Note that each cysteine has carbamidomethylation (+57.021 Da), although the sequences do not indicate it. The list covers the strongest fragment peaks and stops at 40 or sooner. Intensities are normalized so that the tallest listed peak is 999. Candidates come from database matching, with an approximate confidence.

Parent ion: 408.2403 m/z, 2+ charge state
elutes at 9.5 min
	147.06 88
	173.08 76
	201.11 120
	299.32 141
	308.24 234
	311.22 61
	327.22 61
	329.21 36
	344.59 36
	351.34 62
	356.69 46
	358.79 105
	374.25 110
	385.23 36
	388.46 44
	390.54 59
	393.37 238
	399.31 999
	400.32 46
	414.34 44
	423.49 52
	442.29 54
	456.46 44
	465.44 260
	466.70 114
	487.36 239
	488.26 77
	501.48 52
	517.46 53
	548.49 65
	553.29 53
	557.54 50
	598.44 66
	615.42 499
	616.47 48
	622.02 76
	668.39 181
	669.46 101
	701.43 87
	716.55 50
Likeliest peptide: VTQIRAQ
Match confidence: secure, 99%
Mods: none
Elemental formula: C34H62N12O11
Precursor error: -0.1 ppm
Matched intensity: 62%
Backbone bonds with an ion: 6 of 6
Source protein: Chaperonin GroEL (groEL, P28598)
Residues: 344-350
Protein's organism: Bacillus subtilis
Measured neutral mass: 814.466 Da
Peak annotations: 147.06 -> y1; 173.08 -> a2; 201.11 -> b2 or y2-NH3; 308.24 -> y5(2+); 311.22 -> b3-H2O; 329.21 -> b3; 358.79 -> y6(2+); 374.25 -> y3; 399.31 -> prec-H2O(2+); 414.34 -> a4; 442.29 -> b4; 487.36 -> y4; 488.26 -> y4 isotope; 598.44 -> b5; 615.42 -> y5; 616.47 -> y5 isotope; 669.46 -> b6; 716.55 -> y6

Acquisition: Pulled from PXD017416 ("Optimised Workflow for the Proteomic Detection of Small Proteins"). The analysed material came from Bacillus subtilis subsp. subtilis str. 168. Peptides were generated by digestion with trypsin. Frag. method: CID. The fragment scans are low resolution (about ±0.5 m/z).